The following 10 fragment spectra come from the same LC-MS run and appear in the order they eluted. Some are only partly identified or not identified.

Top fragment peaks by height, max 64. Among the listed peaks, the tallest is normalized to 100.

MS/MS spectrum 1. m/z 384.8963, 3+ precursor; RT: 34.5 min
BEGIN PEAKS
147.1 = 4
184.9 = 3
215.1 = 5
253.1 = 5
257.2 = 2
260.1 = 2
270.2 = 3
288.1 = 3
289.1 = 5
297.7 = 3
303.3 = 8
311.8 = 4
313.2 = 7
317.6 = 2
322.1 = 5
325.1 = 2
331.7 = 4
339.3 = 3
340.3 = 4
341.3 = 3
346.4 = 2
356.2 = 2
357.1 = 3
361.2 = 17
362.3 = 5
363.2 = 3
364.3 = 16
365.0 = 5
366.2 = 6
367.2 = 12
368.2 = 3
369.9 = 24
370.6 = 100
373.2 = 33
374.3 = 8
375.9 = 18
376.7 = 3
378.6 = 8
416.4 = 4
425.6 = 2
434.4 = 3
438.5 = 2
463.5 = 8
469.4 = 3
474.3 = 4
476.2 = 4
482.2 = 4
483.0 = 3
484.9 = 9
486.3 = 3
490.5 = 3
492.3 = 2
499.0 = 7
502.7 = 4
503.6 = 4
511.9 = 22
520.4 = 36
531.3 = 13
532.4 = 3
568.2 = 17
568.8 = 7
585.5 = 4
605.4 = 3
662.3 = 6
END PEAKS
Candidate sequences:
#1 LAHK[+43.0058]EGLTLK, 70%
#2 [+43.0058]-LAHKEGLTLK, 15%
These differ only in where the modification sits.
Fragment assignments (first sequence): 147.1 is y1 | 260.1 is y2 | 322.1 is b3 | 361.2 is y3 | 362.3 is y3 13C | 474.3 is y4 | 484.9 is y8++ | 520.4 is y9++ | 531.3 is y5 | 532.4 is y5 13C

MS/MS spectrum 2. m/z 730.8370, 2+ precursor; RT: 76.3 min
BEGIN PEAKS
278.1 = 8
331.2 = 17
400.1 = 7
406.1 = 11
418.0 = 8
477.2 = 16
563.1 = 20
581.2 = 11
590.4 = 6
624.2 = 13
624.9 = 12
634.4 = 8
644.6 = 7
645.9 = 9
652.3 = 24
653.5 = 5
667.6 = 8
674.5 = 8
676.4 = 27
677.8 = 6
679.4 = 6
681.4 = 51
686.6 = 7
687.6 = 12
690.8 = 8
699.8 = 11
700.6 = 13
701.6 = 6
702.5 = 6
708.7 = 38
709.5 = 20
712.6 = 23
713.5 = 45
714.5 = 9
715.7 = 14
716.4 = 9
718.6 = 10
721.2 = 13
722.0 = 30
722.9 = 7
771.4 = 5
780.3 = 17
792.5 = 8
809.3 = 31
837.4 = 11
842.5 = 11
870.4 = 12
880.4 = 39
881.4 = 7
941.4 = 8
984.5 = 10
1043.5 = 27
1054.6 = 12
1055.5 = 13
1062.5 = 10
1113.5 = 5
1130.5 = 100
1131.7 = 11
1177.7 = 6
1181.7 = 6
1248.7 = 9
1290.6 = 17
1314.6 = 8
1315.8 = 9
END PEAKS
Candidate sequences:
#1 [+57.0215]-IC[+57.0215]SYAQGFAQMK, 85%
Fragment assignments: 278.1 is y2 | 331.2 is b2 | 400.1 is b3-H2O | 406.1 is y3 | 477.2 is y4 | 563.1 is b4-H2O | 581.2 is b4 | 624.2 is y5 or a5 | 645.9 is y11++ | 652.3 is b5 | 681.4 is y6 | 722.0 is precursor-H2O++ | 780.3 is b6 | 809.3 is y7 | 837.4 is b7 | 880.4 is y8 | 881.4 is y8 13C | 984.5 is b8 | 1043.5 is y9 | 1055.5 is b9 | 1113.5 is y10-NH3 | 1130.5 is y10 | 1131.7 is y10 13C | 1290.6 is y11 | 1314.6 is b11

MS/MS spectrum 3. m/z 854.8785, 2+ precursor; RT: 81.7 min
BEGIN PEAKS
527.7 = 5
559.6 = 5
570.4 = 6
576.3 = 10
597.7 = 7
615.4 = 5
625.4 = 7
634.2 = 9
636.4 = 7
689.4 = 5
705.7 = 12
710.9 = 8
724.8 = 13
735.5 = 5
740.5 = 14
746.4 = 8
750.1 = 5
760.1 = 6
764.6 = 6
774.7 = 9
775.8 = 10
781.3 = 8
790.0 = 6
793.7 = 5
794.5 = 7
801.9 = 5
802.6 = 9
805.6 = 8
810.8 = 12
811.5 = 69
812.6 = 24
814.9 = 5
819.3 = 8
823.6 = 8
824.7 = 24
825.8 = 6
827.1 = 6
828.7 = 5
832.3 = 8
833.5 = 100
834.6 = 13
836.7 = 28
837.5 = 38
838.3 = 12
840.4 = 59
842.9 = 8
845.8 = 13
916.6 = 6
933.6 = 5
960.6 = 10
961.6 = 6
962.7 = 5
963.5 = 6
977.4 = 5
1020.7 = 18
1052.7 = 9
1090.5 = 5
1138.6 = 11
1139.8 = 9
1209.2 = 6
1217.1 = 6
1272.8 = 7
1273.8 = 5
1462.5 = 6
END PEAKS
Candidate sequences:
#1 [+43.0058]-SVSSGDLGIDTDEDQK, 40%
Fragment assignments: 576.3 is b6 | 634.2 is y5 | 689.4 is b7 | 735.5 is y6 | 740.5 is y14++ | 746.4 is b8 | 790.0 is y15++ | 832.3 is y7-H2O | 845.8 is precursor-H2O++ | 963.5 is y8 | 1020.7 is y9

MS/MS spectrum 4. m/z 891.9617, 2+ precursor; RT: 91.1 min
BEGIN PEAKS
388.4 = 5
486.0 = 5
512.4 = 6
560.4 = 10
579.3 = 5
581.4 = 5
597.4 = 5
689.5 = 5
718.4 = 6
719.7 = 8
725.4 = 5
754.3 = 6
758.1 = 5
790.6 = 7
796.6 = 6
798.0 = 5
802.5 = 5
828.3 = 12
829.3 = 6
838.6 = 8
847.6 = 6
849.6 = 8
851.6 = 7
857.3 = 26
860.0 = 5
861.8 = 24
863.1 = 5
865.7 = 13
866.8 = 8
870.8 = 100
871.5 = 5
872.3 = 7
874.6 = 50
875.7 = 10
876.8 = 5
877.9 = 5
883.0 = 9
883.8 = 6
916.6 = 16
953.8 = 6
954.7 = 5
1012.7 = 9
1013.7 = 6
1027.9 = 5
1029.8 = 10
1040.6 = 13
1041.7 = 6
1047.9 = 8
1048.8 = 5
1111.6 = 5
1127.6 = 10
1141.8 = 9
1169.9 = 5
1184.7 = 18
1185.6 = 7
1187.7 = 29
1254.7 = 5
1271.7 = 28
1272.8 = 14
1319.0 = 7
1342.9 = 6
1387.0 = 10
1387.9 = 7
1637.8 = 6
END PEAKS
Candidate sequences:
#1 VLDLASGSSYTEELK[+43.0058]K, 85%
Fragment assignments: 512.4 is b5 | 560.4 is y4 | 581.4 is b6-H2O | 689.5 is y5 | 725.4 is b8-H2O | 790.6 is y6 | 802.5 is a9 | 883.0 is precursor-H2O++ | 1040.6 is y8 | 1041.7 is y8 13C | 1127.6 is y9 | 1184.7 is y10 | 1185.6 is y10 13C | 1254.7 is y11-NH3 | 1271.7 is y11 | 1272.8 is y11 13C

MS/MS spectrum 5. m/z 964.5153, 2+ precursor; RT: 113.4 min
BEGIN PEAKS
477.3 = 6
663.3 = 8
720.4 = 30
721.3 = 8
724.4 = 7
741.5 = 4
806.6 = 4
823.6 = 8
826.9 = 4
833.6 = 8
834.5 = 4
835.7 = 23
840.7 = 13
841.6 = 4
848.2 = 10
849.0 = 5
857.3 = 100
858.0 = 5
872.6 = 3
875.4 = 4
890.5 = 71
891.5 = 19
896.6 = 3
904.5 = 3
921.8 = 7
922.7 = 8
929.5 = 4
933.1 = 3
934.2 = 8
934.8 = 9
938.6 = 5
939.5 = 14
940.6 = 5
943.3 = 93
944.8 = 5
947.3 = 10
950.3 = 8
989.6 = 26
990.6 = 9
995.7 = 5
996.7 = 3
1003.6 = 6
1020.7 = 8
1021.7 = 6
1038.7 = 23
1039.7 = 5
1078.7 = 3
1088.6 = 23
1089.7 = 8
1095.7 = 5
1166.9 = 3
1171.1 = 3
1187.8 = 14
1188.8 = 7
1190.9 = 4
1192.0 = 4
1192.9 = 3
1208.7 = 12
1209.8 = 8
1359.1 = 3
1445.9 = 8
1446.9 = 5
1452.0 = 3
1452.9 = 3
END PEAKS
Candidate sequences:
#1 TNPGLSK[+43.0058]VVVGLGWDTNK, 90%
Fragment assignments: 477.3 is y4 | 663.3 is y5 | 720.4 is y6 | 721.3 is y6 13C | 724.4 is b7-NH3 | 741.5 is b7 | 823.6 is b8-NH3 | 833.6 is y7 | 834.5 is y7 13C | 840.7 is b8 | 841.6 is b8 13C | 848.2 is y16-H2O++ | 857.3 is y16++ | 872.6 is y8-H2O | 890.5 is y8 | 891.5 is y8 13C | 939.5 is b9 | 940.6 is b9 13C | 989.6 is y9 | 990.6 is y9 13C | 1020.7 is b10-H2O | 1038.7 is b10 | 1039.7 is b10 13C | 1078.7 is b11-NH3 | 1088.6 is y10 | 1089.7 is y10 13C | 1095.7 is b11 | 1187.8 is y11 | 1188.8 is y11 13C | 1208.7 is b12 | 1209.8 is b12 13C | 1445.9 is y13 | 1446.9 is y13 13C | 1452.0 is b14 | 1452.9 is b14 13C

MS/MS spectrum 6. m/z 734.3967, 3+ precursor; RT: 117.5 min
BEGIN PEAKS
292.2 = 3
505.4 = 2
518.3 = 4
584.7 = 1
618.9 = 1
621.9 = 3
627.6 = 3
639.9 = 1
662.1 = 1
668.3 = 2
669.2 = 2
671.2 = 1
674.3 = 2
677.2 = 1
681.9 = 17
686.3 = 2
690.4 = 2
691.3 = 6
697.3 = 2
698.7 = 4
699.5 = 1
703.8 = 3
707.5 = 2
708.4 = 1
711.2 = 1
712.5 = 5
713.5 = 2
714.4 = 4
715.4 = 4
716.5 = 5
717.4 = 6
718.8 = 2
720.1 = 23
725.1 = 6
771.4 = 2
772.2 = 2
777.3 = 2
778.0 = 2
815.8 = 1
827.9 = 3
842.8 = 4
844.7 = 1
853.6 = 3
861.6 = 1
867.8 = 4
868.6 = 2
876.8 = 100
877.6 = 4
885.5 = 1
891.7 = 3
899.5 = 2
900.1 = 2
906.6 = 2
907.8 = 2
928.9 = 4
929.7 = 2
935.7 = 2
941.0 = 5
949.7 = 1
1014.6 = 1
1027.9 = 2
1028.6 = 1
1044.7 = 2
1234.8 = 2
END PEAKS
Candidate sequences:
#1 [+43.0058]-DYKPILATVIARSPDNWAK, 75%
Fragment assignments: 518.3 is y4 | 627.6 is y17+++ | 681.9 is y18+++ | 827.9 is y15++ | 842.8 is b15++ | 876.8 is y16++

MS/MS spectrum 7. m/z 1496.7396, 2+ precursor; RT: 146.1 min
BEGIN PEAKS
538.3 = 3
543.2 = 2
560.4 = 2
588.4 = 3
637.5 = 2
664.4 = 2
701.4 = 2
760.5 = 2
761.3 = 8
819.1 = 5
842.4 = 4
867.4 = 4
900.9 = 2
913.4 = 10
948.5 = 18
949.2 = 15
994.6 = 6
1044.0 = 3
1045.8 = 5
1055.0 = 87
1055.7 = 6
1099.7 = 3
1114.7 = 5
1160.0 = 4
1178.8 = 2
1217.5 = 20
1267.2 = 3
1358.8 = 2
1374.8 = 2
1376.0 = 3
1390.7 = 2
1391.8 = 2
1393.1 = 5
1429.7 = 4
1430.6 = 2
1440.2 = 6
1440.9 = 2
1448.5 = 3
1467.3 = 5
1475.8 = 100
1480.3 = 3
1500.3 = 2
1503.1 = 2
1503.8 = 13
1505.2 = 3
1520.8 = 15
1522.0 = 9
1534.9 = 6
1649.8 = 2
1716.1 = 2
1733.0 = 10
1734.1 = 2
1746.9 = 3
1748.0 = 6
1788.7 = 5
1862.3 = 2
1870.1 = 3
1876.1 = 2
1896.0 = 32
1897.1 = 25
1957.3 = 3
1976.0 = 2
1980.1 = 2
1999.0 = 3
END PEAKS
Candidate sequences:
#1 [+43.0058]-AGAAFVPIDPDYPDQRIEYILQDSGAK, 35%
Fragment assignments: 560.4 is b6 | 588.4 is y6-NH3 | 701.4 is y7-NH3 | 948.5 is y16++ | 994.6 is y9 | 1055.0 is y18++ | 1217.5 is y21++ | 1374.8 is y12-H2O | 1393.1 is y12 | 1503.8 is y13-NH3 | 1520.8 is y13 | 1522.0 is y13 13C | 1716.1 is y15-NH3 | 1733.0 is y15 | 1734.1 is y15 13C | 1870.1 is b17 | 1896.0 is y16 | 1897.1 is y16 13C | 1999.0 is b18

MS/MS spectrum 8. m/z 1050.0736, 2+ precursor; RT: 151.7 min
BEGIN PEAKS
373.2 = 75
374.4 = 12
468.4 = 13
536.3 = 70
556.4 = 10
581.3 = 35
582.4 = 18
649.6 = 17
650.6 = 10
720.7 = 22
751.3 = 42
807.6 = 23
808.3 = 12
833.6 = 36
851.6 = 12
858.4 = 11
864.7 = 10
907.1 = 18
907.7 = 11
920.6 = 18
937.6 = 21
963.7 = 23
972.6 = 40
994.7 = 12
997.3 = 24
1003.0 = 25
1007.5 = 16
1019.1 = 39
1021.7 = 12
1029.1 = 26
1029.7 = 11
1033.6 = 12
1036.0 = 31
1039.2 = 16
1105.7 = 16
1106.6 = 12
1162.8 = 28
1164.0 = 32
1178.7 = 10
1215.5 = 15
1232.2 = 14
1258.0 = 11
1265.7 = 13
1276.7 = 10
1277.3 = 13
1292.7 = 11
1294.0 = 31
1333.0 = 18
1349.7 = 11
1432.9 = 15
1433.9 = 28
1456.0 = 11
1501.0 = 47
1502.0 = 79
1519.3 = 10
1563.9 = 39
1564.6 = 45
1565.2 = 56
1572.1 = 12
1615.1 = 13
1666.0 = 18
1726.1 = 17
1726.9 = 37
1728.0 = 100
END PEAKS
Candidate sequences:
#1 [+43.0058]-IIESLPQLGGQLSALYPEK, 85%
Fragment assignments: 373.2 is y3 | 374.4 is y3 13C | 468.4 is b4-H2O | 536.3 is y4 | 581.3 is b5-H2O | 582.4 is b5-H2O 13C | 649.6 is y5 | 720.7 is y6 | 751.3 is y14++ | 807.6 is y7 or b7-NH3 | 920.6 is y8 or b8-NH3 | 937.6 is b8 | 994.7 is b9 | 1033.6 is b10-H2O | 1105.7 is y10 | 1106.6 is y10 13C | 1162.8 is y11 | 1292.7 is b12 | 1432.9 is b14-H2O | 1433.9 is b14-NH3 | 1501.0 is y14 | 1563.9 is b15 | 1726.9 is b16

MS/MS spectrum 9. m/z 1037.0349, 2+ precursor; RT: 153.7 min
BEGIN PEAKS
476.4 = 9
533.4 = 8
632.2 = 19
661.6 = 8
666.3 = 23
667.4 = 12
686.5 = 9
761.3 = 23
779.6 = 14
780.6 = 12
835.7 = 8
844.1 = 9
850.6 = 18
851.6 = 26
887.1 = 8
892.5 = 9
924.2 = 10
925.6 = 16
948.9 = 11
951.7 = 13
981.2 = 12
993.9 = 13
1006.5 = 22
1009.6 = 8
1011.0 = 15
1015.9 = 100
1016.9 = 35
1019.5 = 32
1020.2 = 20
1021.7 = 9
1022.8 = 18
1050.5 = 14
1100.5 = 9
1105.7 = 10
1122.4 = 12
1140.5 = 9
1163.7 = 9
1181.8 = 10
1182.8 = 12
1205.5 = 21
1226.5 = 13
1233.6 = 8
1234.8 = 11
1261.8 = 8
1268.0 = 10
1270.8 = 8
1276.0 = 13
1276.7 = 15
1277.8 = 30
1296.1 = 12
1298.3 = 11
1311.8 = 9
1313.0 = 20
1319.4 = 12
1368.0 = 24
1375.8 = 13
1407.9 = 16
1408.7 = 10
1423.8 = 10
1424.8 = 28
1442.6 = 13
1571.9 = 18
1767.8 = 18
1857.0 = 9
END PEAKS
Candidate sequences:
#1 [+43.0058]-YGVLGVEMETTALYTLAAK, 90%
Fragment assignments: 476.4 is b4 | 533.4 is b5 | 632.2 is b6 | 666.3 is y6 | 667.4 is y6 13C | 761.3 is b7 | 779.6 is y7 | 850.6 is y8 | 892.5 is b8 | 951.7 is y9 | 1021.7 is b9 | 1163.7 is y11-H2O | 1181.8 is y11 | 1205.5 is b11-H2O | 1276.7 is b12-H2O | 1407.9 is b13 | 1408.7 is b13 13C | 1423.8 is y13-H2O | 1424.8 is y13-NH3

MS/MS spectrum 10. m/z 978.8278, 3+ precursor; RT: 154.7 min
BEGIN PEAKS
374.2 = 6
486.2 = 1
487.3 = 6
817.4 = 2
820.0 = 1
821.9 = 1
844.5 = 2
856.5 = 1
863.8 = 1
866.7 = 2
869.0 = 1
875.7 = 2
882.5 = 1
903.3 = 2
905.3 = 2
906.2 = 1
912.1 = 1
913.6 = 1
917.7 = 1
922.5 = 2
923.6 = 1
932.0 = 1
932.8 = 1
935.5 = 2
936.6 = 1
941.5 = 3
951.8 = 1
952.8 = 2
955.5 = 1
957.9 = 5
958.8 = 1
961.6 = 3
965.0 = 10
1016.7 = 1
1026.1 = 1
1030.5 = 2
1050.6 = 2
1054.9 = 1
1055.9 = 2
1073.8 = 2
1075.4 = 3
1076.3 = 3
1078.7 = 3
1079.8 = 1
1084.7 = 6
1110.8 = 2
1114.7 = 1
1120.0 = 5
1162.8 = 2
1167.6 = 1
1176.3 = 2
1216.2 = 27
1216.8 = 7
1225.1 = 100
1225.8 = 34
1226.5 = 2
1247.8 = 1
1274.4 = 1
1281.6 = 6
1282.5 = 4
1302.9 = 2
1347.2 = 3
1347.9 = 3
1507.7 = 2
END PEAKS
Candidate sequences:
#1 [+43.0058]-AQMLPLADTFADIGATIADNFQTNKPK, 35%
Fragment assignments: 374.2 is b3 | 487.3 is b4 | 844.5 is y7-H2O | 1120.0 is y21++ | 1176.3 is y22++ | 1225.1 is b23++ or y23++ | 1347.2 is y25++

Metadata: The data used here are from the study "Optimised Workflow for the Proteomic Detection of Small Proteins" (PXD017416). The sample originates from Bacillus subtilis subsp. subtilis str. 168. It compares small protein enrichment on small-pore solid phase material, alternative proteases to trypsin (Lys-C, Arg-C, chymotrypsin) and a proteogenomic search database, and applies the protocol to cells grown under 14 conditions. Sample conditions: strain: 168 trp+; material: cells; extract: Lys-C digest; method: LTQ Orbitrap Elite, CID. Proteolysis was carried out with trypsin. Ion dissociation was performed by CID. Fragment masses are of low resolution, good to about 0.5 m/z.